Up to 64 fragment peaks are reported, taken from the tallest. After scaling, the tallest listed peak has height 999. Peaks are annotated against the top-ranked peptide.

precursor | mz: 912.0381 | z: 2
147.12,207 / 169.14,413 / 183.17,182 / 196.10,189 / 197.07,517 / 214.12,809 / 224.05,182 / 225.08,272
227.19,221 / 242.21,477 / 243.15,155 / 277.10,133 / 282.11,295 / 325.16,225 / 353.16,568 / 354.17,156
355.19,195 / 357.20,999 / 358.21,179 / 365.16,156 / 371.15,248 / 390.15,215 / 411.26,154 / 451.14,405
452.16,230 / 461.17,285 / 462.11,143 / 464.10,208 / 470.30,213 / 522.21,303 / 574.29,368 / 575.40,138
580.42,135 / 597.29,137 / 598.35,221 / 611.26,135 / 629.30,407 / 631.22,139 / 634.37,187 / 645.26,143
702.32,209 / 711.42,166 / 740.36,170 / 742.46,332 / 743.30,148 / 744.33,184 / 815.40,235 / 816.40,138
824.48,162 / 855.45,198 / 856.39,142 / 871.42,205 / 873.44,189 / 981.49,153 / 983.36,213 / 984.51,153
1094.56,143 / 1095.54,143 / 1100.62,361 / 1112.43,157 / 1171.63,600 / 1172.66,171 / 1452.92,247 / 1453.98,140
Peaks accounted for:
- 357.20: y3
- 214.12: a2
- 1171.63: y10
- 353.16: b3-H2O
- 242.21: b2
- 451.14: b4-NH3
- 1100.62: y9
- 522.21: b5-NH3
- 225.08: b2-NH3
- 371.15: b3
- 1452.92: y13
- 598.35: y5
- 470.30: y4
- 147.12: y1
- 634.37: b6-H2O
- 224.05: b2-H2O
- 358.21: y3 iso1
- 1172.66: y10 iso1
- 711.42: y6
- 824.48: y7
- 1112.43: b10
- 981.49: b9-H2O
- 1094.56: b10-H2O
- 1453.98: y13 iso1
- 580.42: y5-H2O
First choice: QIEPAIAFELIQIPIK
Match confidence: 99%
Modifications: none
Theoretical neutral mass: 1822.0604 Da
Mass error: +0.7 ppm
Matched intensity: 48%
Source protein: PBS lyase HEAT-like repeat (Tery_2239, Q112V6)
Residues: 29-44
Protein's organism: Trichodesmium erythraeum

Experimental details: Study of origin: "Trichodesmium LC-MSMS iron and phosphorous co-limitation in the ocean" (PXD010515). Sample: Trichodesmium erythraeum IMS101. Sample details: strain: IMS101. Proteins were subjected to digestion with trypsin. Instrument used: Orbitrap Fusion. Fragment tolerance: 0.5 m/z.